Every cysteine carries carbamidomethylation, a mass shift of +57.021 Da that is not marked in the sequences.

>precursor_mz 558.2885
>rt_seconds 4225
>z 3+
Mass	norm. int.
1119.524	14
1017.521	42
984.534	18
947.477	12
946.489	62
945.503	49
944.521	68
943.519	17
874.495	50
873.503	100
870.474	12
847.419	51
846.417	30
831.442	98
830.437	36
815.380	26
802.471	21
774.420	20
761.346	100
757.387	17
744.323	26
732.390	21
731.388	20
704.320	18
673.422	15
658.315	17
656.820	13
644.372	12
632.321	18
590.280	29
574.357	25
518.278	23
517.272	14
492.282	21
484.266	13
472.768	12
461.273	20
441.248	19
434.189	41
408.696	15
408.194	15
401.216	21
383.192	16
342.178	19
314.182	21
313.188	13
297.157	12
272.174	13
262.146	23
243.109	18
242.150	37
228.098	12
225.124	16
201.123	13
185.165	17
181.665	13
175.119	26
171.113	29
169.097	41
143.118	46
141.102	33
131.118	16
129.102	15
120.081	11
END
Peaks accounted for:
434.19 → y4+
590.28 → y6+ +GV
704.32 → y7+ +N
761.35 → y8+ +G
1119.52 → y12+
243.11 → b3+ +AGN
342.18 → b4+ +V
441.25 → b5+ +V
129.10 → y1-H2O+
744.32 → y8-NH3+
314.18 → a4+
Interpretation: AGNVVLSSAIGNGVGDDK
Est. probability: 0.90
Modified residues: none
Elemental formula: C69H117N21O27
Calculated monoisotopic mass: 1671.8428 Da
Error: +0.5 ppm
Matched intensity: 18%
Protein: Uncharacterized protein Rv2411c (Rv2411c, P9WLA9)
Residues: 329-346
Taxon: Mycobacterium tuberculosis
Order not shown by the fragments: A1-N3, S7-I10, G13-V14, G15-K18
Looks chimeric with: IQAEVLSNLK, charge 2, m/z 557.83; its peaks: b2+ 242.15, b3+ 313.19, y4+ 461.27, y5+ 574.36, y6+ 673.42, y7+ 802.47, y8+ 873.50

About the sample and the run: Origin (species): Mycobacterium tuberculosis H37Rv. Peptides were produced with trypsin as the protease. Run on Orbitrap Eclipse.